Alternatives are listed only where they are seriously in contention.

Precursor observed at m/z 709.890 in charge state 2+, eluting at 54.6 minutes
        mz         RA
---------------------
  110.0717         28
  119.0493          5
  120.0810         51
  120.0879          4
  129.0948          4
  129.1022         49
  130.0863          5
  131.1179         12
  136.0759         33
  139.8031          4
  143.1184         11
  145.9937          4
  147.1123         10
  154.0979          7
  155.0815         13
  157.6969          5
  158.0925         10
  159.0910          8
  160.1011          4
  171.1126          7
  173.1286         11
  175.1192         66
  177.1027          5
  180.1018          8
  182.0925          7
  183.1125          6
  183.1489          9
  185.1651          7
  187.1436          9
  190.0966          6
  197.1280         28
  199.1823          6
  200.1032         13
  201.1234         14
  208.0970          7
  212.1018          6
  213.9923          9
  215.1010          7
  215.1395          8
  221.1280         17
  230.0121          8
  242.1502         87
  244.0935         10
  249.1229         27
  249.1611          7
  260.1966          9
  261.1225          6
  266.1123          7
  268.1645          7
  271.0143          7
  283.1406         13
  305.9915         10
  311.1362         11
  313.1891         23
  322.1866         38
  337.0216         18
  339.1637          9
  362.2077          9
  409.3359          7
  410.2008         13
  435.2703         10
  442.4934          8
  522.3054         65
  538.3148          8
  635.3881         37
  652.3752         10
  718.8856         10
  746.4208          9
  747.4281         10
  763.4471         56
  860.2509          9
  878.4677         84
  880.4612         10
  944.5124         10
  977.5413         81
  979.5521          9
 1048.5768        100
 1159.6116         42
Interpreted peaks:
* 120.0810 = F immonium
* 143.1184 = AV-CO internal
* 158.0925 = y_1-NH3
* 171.1126 = AV internal
* 173.1286 = LS-CO internal
* 175.1192 = y_1
* 183.1125 = LS-H2O internal
* 200.1032 = QA internal
* 201.1234 = LS internal
* 215.1010 = VD internal
* 242.1502 = b_3
* 244.0935 = DQ internal
* 313.1891 = ALQ internal
* 322.1866 = y_2
* 435.2703 = y_3
* 522.3054 = y_4
* 635.3881 = y_5
* 746.4208 = y_6-NH3
* 747.4281 = y_6-NH3 iso1
* 763.4471 = y_6
* 878.4677 = y_7
* 977.5413 = y_8
* 1048.5768 = y_9
* 1159.6116 = y_10-NH3
Proposed sequence: GALQAVDQLSLFR with an M+1 precursor (prob. 70%); or GALQ(deam)AVDQLSLFR (prob. 20%)
The 1 Da shift has two readings: isotope or deamidation.

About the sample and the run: The specimen is from Homo sapiens. The sample was digested using trypsin. Fragmentation was carried out by HCD.